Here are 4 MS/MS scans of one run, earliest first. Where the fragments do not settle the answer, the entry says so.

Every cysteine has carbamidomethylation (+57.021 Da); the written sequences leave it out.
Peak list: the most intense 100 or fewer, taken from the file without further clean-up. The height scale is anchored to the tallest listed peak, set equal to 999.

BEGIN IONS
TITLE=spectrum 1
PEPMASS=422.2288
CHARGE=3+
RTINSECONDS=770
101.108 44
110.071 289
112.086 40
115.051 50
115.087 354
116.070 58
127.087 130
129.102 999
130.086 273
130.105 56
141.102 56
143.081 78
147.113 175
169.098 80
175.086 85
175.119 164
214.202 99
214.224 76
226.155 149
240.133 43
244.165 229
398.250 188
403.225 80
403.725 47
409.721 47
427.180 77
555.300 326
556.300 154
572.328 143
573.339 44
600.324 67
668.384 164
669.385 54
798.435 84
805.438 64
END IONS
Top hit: no reliable match

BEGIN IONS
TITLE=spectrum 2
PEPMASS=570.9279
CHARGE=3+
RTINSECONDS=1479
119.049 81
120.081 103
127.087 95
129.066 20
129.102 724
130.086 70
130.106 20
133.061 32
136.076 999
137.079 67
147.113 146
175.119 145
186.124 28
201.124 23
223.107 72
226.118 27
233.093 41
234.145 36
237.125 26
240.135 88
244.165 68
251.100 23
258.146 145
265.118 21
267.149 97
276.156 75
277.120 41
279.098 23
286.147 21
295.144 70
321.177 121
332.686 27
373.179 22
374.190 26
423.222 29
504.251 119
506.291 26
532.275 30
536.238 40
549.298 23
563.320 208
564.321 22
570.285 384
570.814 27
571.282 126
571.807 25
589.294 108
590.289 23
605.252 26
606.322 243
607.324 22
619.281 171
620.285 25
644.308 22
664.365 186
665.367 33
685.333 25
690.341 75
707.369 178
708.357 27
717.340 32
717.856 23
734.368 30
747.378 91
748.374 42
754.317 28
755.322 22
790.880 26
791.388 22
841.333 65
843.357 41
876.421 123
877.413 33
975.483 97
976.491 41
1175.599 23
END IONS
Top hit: no peptide assigned

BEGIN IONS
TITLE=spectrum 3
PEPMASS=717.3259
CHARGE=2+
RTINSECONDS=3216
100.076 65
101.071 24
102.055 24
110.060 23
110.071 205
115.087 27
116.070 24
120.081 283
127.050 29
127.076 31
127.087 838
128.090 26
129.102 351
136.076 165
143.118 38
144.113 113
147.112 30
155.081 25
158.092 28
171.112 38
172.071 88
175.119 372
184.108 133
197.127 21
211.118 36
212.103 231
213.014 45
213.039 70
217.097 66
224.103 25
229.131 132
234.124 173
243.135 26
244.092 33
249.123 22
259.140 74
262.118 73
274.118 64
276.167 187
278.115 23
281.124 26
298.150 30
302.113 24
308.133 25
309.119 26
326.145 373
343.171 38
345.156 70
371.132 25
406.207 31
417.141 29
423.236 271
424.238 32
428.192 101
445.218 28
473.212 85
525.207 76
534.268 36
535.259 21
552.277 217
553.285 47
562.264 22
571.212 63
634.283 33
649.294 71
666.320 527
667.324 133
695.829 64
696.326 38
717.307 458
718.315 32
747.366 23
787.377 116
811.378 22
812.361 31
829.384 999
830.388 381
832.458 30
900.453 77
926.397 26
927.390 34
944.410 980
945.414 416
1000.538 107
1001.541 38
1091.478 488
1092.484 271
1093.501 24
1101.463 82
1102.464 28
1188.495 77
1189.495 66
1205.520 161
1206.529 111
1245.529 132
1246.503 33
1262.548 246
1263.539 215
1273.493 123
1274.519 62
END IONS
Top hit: no confident match

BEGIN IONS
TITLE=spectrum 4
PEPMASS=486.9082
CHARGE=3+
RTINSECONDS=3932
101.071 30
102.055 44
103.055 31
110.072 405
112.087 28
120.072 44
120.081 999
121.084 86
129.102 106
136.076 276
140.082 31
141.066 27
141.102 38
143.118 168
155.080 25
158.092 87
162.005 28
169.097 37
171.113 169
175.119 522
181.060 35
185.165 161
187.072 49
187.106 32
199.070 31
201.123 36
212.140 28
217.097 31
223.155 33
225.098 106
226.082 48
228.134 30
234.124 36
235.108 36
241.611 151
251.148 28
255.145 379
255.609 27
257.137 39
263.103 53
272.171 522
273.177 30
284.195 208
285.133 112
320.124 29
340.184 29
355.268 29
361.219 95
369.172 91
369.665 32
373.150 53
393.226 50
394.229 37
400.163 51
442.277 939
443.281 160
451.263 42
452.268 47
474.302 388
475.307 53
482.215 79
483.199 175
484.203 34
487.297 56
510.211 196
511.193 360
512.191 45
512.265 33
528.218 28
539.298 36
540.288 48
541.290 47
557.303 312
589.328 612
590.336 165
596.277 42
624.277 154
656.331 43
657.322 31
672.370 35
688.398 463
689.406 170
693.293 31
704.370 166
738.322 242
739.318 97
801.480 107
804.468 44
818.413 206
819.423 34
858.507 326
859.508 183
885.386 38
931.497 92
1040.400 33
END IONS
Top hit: QDFHLNFDGLPR
Probability: 99%
Mods: none
Molecular formula: C66H95N19O19
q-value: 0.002
Order not shown by the fragments: Q1-H4, G9-L10
Fragment annotation: 101.071 = a1, 110.072 = immonium H, 112.087 = immonium R-NH3, 120.081 = immonium F, 121.084 = immonium F 13C, 143.118 = internal GL-CO, 158.092 = y1-NH3, 171.113 = internal GL, 175.119 = y1, 223.155 = internal HL-CO, 226.082 = b2-H2O, 228.134 = internal LN, 235.108 = internal DF-CO, 251.148 = internal HL, 255.145 = y2-NH3, 255.609 = b4-H2O 2+, 257.137 = internal FH-CO, 263.103 = internal DF, 272.171 = y2, 273.177 = y2 13C, 285.133 = internal FH, 320.124 = internal FDG, 369.172 = b6-H2O 2+, 369.665 = b6-NH3 2+, 373.150 = b3-H2O, 400.163 = internal DFH, 442.277 = y4, 443.281 = y4 13C, 510.211 = b4-H2O, 511.193 = b4-NH3, 528.218 = b4, 539.298 = y5-H2O, 557.303 = y5, 624.277 = b5-NH3, 657.322 = y11-NH3 2+, 704.370 = y6, 738.322 = b6-NH3, 818.413 = y7, 819.423 = y7 13C, 885.386 = b7-NH3, 931.497 = y8

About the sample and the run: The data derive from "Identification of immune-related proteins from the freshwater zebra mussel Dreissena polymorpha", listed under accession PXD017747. Origin (species): Dreissena polymorpha. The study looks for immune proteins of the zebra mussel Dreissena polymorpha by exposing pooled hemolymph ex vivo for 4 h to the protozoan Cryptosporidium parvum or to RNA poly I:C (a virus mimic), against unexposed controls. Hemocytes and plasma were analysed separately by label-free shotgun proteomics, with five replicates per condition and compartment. Proteins were subjected to digestion with trypsin. Run on Q Exactive HF.